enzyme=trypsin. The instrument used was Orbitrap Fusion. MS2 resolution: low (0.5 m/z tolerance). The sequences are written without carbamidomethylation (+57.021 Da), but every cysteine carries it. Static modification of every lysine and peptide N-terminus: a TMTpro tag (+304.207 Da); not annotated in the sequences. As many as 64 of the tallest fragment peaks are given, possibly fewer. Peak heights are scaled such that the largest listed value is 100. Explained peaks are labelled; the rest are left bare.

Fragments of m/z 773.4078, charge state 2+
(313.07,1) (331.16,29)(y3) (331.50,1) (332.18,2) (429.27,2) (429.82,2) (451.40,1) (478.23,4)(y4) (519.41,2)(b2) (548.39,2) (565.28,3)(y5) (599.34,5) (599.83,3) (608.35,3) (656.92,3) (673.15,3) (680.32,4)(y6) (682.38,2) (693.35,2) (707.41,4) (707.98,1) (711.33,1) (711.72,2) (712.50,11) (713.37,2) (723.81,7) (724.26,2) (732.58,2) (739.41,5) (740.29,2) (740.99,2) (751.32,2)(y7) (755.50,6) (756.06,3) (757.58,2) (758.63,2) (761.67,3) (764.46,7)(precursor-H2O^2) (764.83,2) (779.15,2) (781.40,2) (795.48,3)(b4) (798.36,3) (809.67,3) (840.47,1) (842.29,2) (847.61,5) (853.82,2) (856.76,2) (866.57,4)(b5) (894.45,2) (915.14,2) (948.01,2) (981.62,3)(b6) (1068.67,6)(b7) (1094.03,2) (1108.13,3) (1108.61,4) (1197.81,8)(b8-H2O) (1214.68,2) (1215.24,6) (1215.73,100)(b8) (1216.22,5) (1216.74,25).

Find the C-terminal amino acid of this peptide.
Residue: asparagine (N).

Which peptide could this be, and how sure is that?
TLYLADSFPTN, 0.99

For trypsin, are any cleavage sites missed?
No site was missed.

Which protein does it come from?
Serpin family A member 5 (SERPINA5, A0A5F8AF89), residues 254 to 264; number of other genes with the same peptide: 2.